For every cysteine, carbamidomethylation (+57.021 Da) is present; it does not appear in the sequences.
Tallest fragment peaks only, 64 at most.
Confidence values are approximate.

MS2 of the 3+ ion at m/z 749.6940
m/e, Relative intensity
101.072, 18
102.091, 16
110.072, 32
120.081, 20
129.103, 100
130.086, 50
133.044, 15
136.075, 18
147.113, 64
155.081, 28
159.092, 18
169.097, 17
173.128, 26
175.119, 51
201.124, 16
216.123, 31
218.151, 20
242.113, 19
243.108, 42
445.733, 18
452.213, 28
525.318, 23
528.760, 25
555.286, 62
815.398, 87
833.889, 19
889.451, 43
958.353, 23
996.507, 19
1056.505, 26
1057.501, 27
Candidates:
#1 ANGLPAGPEPASEPGSPYPEGPR: good
Elemental formula: C98H147N27O34 | Calculated monoisotopic mass: 2246.0604 Da | Precursor mass error: -0.1 ppm | Cleavages seen: 6 of 22 | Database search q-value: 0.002 | From protein: Pleckstrin homology domain-containing family A member 6 (PLEKHA6, Q9Y2H5) | Position in protein: 236-258 | Species: Homo sapiens | Order not fixed by the main ion series: A1-G3, L4-G7, P8-E13, P14-S16, P17-Y18, P19-P22
Matched peaks: 175.119 = y1, 555.286 = y5, 815.398 = y7, 1056.505 = y10, 528.760 = y10++, 833.889 = y16++, 243.108 = b3, 242.113 = int PGS, 452.213 = int PAGPE, 136.075 = Imm-Y, 1057.501 = y10 iso1

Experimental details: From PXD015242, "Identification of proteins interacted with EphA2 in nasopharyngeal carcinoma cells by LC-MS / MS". Sample organism: Homo sapiens. The sample: strain: 5-8F nasopharyngeal carcinoma cell line; material: cell lysate; health: nasopharyngeal carcinoma; extract: anti-EphA2 co-immunoprecipitate, SDS-PAGE in-gel tryptic digest. Digestion was done with trypsin. Instrument used: Q Exactive. Fragmentation used: HCD.